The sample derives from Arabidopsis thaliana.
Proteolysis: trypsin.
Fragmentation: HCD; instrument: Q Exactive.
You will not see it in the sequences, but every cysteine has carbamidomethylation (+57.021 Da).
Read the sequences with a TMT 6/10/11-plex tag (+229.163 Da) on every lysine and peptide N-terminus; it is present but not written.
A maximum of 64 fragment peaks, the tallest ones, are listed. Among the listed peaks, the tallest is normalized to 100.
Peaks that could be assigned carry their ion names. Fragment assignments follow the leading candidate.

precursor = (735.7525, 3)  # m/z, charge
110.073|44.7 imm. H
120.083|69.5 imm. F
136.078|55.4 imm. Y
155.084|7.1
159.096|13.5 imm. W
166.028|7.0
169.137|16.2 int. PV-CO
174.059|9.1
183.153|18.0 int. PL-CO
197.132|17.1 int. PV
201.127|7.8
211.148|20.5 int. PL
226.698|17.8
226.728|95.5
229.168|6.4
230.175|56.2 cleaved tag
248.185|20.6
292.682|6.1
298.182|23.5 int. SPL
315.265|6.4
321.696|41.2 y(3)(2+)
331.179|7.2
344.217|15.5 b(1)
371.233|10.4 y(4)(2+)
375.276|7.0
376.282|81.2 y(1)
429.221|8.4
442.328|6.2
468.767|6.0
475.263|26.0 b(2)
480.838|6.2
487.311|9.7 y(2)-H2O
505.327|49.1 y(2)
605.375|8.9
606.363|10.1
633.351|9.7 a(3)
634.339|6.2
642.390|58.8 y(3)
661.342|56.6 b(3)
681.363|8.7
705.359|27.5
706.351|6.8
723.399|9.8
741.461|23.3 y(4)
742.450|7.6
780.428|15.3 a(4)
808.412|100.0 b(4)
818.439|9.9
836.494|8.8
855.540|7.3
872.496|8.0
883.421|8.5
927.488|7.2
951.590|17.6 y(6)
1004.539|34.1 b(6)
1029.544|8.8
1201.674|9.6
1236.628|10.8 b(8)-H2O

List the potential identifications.
NMWFPVYSPLVHEK, 99%

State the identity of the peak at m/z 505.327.
What appears at m/z 505.327 is y(2), namely the last 2 residues (EK), charge 1+.